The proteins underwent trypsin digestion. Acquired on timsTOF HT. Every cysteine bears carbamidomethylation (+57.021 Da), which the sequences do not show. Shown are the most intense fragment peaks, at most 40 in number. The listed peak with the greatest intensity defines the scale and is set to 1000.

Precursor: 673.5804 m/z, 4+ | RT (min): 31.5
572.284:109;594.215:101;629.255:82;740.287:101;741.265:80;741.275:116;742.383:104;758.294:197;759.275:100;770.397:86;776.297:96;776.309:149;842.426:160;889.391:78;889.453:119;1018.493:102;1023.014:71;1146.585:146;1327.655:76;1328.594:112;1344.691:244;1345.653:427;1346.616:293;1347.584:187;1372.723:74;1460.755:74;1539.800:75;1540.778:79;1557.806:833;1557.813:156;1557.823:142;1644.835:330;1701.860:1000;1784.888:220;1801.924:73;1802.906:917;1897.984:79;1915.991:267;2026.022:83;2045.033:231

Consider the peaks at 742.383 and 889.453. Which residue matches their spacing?
The match is phenylalanine (F): gap 147.070, residue mass 147.068.

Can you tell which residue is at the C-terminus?
K, lysine.

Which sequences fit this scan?
* TDQNSTELTGSPSNIKEFGIHNSSK [0.99]

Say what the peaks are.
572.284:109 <y5>;594.215:101 <unknown>;629.255:82 <b6-H2O>;740.287:101 <unknown>;741.265:80 <unknown>;741.275:116 <unknown>;742.383:104 <y7>;758.294:197 <b7-H2O>;759.275:100 <b7-NH3>;770.397:86 <y14-H2O²⁺>;776.297:96 <unknown>;776.309:149 <b7>;842.426:160 <y16-H2O²⁺>;889.391:78 <b8>;889.453:119 <y8>;1018.493:102 <y9>;1023.014:71 <y19²⁺>;1146.585:146 <y10>;1327.655:76 <unknown>;1328.594:112 <unknown>;1344.691:244 <unknown>;1345.653:427 <unknown>;1346.616:293 <unknown>;1347.584:187 <unknown>;1372.723:74 <unknown>;1460.755:74 <y13>;1539.800:75 <y14-H2O>;1540.778:79 <y14-NH3>;1557.806:833 <y14>;1557.813:156 <unknown>;1557.823:142 <unknown>;1644.835:330 <y15>;1701.860:1000 <y16>;1784.888:220 <y17-H2O>;1801.924:73 <unknown>;1802.906:917 <y17>;1897.984:79 <y18-H2O>;1915.991:267 <y18>;2026.022:83 <unknown>;2045.033:231 <y19>

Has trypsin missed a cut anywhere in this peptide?
Missed cleavage count: 1; located after K16.

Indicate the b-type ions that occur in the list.
b7 and b8.

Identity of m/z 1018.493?
At m/z 1018.493 the ion is y9, which denotes the last 9 residues (EFGIHNSSK), charge 1+.

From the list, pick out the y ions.
y5, y7, y8, y9, y10, y13, y14, y15, y16, y17, y18 and y19.